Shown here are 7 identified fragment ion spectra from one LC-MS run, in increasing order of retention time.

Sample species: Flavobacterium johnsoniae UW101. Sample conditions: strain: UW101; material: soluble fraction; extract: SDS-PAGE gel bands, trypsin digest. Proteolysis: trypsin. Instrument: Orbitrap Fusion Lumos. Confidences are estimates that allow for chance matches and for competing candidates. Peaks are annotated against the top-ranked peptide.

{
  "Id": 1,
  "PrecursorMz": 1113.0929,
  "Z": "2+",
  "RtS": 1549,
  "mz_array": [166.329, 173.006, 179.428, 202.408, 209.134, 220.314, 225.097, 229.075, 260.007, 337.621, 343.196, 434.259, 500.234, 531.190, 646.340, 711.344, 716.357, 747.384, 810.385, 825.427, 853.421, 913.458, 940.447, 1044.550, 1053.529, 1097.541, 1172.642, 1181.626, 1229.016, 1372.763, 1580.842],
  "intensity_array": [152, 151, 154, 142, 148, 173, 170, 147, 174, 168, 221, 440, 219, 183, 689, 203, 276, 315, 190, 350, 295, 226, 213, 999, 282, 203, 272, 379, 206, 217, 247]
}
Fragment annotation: y4 = 434.259, y6 = 646.340, y7 = 747.384, y10 = 1044.550, y11 = 1172.642, y13 = 1372.763, b3 = 343.196, b6 = 716.357, b7 = 853.421, b8 = 940.447, b9 = 1053.529, b10 = 1181.626, a7 = 825.427, int(HS) = 225.097, int(PDTSV) = 500.234
Call: VKDMIEHSLKPTVTPDTSVK, 90%
Precursor error: -2.7 ppm
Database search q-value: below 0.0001
Taxon: Flavobacterium johnsoniae
Observed mass: 2224.171 Da

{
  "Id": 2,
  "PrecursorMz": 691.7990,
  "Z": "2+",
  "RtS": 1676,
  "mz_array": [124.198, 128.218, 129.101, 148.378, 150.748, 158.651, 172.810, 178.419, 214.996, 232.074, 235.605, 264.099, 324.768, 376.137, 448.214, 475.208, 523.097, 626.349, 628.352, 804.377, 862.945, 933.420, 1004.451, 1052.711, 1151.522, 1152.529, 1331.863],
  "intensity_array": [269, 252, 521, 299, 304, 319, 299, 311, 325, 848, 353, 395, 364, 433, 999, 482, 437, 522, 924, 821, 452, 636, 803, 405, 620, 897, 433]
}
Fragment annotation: y4 = 448.214, y7 = 804.377, y8 = 933.420, y9 = 1004.451, y10 = 1151.522, b2 = 232.074
Call: AC(cam)FAELQDSEGR, 90%
Precursor error: -7.1 ppm
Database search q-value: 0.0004
Taxon: Flavobacterium johnsoniae
Observed mass: 1381.583 Da

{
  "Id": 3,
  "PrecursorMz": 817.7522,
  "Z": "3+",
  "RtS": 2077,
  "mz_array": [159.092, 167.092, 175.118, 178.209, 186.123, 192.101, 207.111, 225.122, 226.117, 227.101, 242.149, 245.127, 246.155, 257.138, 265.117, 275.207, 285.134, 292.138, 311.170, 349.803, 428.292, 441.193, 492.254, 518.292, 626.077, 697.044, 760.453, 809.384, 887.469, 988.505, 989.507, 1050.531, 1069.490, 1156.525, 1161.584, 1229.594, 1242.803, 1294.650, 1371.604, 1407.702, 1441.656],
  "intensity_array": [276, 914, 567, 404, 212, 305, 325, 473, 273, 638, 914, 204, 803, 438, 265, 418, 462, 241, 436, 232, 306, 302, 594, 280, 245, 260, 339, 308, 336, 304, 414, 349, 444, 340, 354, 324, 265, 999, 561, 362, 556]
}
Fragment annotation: y2 = 275.207, y7 = 760.453, y9^2 = 518.292, y17^2 = 988.505, b2 = 242.149, b2-NH3 = 225.122, b3-H2O = 311.170, int(PEVD) = 441.193, imm W = 159.092
Call: LQSFPEVDKGEWFQTAEAIKK, 90%
Precursor error: -5.5 ppm
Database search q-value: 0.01
Taxon: Flavobacterium johnsoniae
Observed mass: 2450.235 Da

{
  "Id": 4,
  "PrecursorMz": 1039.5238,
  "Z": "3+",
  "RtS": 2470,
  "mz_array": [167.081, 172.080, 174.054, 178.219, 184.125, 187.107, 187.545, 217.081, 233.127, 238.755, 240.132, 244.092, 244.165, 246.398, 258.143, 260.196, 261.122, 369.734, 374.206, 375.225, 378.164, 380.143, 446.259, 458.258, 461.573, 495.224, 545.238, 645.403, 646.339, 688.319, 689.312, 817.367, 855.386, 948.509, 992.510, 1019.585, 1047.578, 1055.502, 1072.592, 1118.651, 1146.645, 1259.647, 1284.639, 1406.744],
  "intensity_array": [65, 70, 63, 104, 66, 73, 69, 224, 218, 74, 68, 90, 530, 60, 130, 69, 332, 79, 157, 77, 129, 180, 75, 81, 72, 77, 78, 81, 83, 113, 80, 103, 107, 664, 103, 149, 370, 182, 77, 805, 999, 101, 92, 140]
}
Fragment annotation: y2 = 244.165, y4 = 458.258, y7 = 855.386, y9 = 1055.502, b5 = 645.403, b8 = 948.509, b9 = 1047.578, b10 = 1146.645, a9 = 1019.585, a10 = 1118.651, int(VS) = 187.107, int(SE) = 217.081, int(PY-CO) = 233.127, int(EN) = 244.092, int(PY) = 261.122, int(PYL) = 374.206, int(YDV) = 378.164
Call: RILYVSSEVVPYLAENEVSLM(ox)SYDVPK, 90%
Precursor error: -9.4 ppm
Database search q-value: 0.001
Taxon: Flavobacterium johnsoniae
Observed mass: 3115.550 Da

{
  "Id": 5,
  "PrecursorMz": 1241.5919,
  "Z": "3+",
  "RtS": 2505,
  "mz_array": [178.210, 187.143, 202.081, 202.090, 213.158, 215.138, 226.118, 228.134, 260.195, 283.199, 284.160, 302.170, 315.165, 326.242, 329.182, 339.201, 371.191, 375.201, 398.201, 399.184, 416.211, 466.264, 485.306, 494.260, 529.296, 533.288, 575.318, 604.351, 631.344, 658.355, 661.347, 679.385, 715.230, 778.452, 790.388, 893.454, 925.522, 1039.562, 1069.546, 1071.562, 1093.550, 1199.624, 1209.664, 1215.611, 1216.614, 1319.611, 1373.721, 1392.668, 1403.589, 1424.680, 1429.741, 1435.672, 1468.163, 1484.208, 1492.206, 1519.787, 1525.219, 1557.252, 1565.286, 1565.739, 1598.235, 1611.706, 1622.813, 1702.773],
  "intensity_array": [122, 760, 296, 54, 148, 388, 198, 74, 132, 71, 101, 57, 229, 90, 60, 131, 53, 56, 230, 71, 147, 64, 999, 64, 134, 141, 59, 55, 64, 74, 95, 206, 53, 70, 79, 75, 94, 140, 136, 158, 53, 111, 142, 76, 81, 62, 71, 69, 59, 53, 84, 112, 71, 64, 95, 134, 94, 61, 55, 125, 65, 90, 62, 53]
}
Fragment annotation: y2 = 260.195, y4 = 485.306, y6 = 679.385, y7 = 778.452, y8 = 925.522, y9 = 1039.562, y11 = 1209.664, y13 = 1519.787, b2 = 215.138, b3 = 302.170, b4 = 416.211, b5 = 529.296, b3-H2O = 284.160, b4-H2O = 398.201, b4-NH3 = 399.184, b6-H2O = 658.355, a2 = 187.143, int(SN) = 202.081, int(PQ) = 226.118, int(NI) = 228.134, int(ISN) = 315.165, int(PQL) = 339.201, int(NIF) = 375.201
Call: TISNIFLSSNWM(ox)ERETYDFYGINFVGHPQLK, 90%
Precursor error: -9.0 ppm
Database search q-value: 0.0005
Taxon: Flavobacterium johnsoniae
Observed mass: 3721.754 Da

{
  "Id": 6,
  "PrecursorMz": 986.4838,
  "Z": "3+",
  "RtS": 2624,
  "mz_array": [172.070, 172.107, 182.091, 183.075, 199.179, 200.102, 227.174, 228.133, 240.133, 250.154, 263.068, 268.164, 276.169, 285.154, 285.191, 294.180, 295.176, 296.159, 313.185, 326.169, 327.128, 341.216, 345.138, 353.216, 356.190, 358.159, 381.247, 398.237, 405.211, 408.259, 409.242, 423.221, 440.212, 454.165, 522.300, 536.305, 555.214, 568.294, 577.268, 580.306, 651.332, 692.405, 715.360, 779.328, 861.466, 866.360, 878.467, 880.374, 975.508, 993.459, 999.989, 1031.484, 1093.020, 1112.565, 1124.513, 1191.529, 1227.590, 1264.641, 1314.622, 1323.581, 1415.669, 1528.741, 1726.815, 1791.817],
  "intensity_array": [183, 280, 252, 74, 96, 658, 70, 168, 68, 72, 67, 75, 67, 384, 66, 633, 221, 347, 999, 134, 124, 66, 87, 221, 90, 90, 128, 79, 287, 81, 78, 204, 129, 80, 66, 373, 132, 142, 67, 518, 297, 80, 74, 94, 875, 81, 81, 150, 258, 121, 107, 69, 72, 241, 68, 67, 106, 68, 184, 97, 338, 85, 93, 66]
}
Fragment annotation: y2 = 294.180, y3 = 423.221, y4 = 536.305, y5 = 651.332, y5^2 = 326.169, y7 = 861.466, y8 = 975.508, y9 = 1112.565, y10 = 1227.590, y11 = 1314.622, y12 = 1415.669, y13 = 1528.741, y18^2 = 1031.484, y20^2 = 1124.513, b2 = 200.102, b3 = 313.185, y2-H2O = 276.169, y3-H2O = 405.211, y15-CH4SO = 1726.815, b2-H2O = 182.091, b2-NH3 = 183.075, b3-H2O = 295.176, b3-NH3 = 296.159, b4-H2O = 408.259, b4-NH3 = 409.242, b5-H2O = 522.300, b6-NH3 = 580.306, b7-H2O = 692.405, b9-H2O = 878.467, b13-H2O = 1264.641, a2 = 172.107, a3 = 285.191, int(NG) = 172.070, int(LL-CO) = 199.179, int(LL) = 227.174, int(LN) = 228.133, int(DM(ox)) = 263.068, int(LNG) = 285.154, int(LLN) = 341.216, int(ADGT) = 345.138, int(NGIA) = 356.190, int(DIE) = 358.159, int(LLNG) = 398.237, int(NPID) = 440.212, int(SDHN) = 454.165, int(PIDIE) = 568.294, int(PIDIEF) = 715.360
Call: QALLNGIADGTIDM(ox)ITSDHNPIDIEFK, 99%
Precursor error: -6.5 ppm
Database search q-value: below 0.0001
Taxon: Flavobacterium johnsoniae
Observed mass: 2956.430 Da

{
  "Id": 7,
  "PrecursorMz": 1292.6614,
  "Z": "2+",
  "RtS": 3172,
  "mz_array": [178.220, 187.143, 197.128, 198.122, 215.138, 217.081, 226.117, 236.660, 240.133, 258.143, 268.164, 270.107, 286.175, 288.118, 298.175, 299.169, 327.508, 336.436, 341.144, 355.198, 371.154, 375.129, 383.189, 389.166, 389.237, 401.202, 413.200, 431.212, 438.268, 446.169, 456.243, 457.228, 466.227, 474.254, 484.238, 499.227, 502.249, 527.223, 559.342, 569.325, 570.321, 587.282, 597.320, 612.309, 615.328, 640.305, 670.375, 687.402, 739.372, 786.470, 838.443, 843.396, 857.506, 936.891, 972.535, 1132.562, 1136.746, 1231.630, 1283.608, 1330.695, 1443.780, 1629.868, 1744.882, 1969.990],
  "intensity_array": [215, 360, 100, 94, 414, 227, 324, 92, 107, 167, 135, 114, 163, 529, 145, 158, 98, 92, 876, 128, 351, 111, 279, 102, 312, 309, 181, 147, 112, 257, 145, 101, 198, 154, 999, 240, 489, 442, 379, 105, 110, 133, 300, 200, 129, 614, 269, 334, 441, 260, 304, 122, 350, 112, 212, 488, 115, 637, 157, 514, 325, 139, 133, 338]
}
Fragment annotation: y3 = 389.237, y5 = 559.342, y6 = 687.402, y7 = 786.470, y8 = 857.506, y9 = 972.535, y10 = 1132.562, y11 = 1231.630, y12 = 1330.695, y13 = 1443.780, y14 = 1629.868, y15 = 1744.882, y17 = 1969.990, b2 = 215.138, b4 = 431.212, b5 = 502.249, b6 = 615.328, y2-H2O = 258.143, y6-NH3 = 670.375, b2-H2O = 197.128, b3-H2O = 298.175, b4-H2O = 413.200, b5-H2O = 484.238, b6-H2O = 597.320, a2 = 187.143, a5 = 474.254, int(PQ-CO) = 198.122, int(TD) = 217.081, int(PQ) = 226.117, int(TDA-H2O) = 270.107, int(TDA) = 288.118, int(AVQ) = 299.169, int(PQD) = 341.144, int(VC(cam)D) = 375.129, int(LTDA) = 401.202, int(VC(cam)DA) = 446.169, int(PQDW) = 527.223, int(PQDWL) = 640.305, int(PQDWLV) = 739.372
Call: TLTDALPQDWLVVC(cam)DAVQGIIEK, 99%
Precursor error: -6.7 ppm
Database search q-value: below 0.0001
Taxon: Flavobacterium johnsoniae
Observed mass: 2583.308 Da